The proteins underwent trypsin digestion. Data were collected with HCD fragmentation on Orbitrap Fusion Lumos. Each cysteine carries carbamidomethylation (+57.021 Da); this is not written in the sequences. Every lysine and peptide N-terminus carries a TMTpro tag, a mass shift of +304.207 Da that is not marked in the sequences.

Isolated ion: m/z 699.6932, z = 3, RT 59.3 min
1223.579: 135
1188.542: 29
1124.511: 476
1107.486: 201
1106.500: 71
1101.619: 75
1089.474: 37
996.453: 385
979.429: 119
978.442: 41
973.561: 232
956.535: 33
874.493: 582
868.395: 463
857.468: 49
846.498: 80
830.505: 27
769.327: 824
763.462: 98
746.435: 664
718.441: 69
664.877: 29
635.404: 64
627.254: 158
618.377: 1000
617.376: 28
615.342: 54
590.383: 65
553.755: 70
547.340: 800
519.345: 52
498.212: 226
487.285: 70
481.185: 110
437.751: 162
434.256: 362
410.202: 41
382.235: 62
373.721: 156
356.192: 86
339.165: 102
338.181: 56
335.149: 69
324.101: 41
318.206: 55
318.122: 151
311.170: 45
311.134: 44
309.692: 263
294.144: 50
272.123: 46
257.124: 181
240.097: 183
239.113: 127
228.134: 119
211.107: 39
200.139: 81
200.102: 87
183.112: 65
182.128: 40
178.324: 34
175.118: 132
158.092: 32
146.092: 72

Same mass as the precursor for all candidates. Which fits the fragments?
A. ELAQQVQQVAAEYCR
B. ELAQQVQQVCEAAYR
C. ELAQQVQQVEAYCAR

Answer: A
Matches (b and y ions) = 16 for A, 14 for B and 13 for C.

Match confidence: near certain
Fragment annotation: 158.092: y_1-NH3, 175.118: y_1, 200.102: internal AQ, 200.139: internal QV-CO, 228.134: internal QV, 257.124: internal QQ, 272.123: internal AAE, 318.122: y_2-NH3, 324.101: internal YC, 335.149: y_2, 356.192: internal QQV, 434.256: b_1, 481.185: y_3-NH3, 498.212: y_3, 519.345: a_2, 547.340: b_2, 553.755: y_9-H2O 2+, 590.383: a_3, 618.377: b_3, 627.254: y_4, 718.441: a_4, 746.435: b_4, 769.327: y_6, 846.498: a_5, 857.468: b_5-NH3, 868.395: y_7, 874.493: b_5, 956.535: b_6-NH3, 973.561: b_6, 978.442: y_8-H2O, 979.429: y_8-NH3, 996.453: y_8, 1101.619: b_7, 1106.500: y_9-H2O, 1107.486: y_9-NH3, 1124.511: y_9, 1223.579: y_10